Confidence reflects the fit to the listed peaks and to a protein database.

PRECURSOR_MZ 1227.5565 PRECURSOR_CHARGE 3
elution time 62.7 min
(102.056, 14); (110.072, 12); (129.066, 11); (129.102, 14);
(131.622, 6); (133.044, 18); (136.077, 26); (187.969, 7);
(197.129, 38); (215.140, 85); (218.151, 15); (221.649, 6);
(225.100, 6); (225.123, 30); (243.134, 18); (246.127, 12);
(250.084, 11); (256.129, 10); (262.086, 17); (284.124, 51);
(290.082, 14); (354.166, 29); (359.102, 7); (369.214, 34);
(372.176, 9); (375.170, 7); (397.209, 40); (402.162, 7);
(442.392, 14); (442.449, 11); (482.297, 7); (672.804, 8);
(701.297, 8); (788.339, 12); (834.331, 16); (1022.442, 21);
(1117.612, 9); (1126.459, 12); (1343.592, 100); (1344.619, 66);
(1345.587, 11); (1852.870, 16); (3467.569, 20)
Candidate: EIEC(cam)SVTGNETC(cam)IAYTPGEIIPSHSFYDYEAK
ID confidence: 0.60
Next best: none of these (confidence 0.40)
Labelled peaks: 218.151 (y(2)), 788.339 (y(6)), 1022.442 (y(8)), 1343.592 (y(11)), 1852.870 (y(16)), 243.134 (b(2)), 372.176 (b(3)), 129.102 (y(1)-H2O), 225.123 (b(2)-H2O), 354.166 (b(3)-H2O), 102.056 (a(1)), 215.140 (a(2)), 256.129 (int. TPG), 262.086 (int. TC(cam)), 284.124 (int. PGE), 290.082 (int. EC(cam)), 375.170 (int. TC(cam)I), 397.209 (int. PGEI), 402.162 (int. TGNE), 110.072 (immonium H), 133.044 (immonium C(cam)), 136.077 (immonium Y)

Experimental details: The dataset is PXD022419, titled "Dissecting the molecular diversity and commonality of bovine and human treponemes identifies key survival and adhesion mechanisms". Digested with trypsin. Spectrometer: Q Exactive.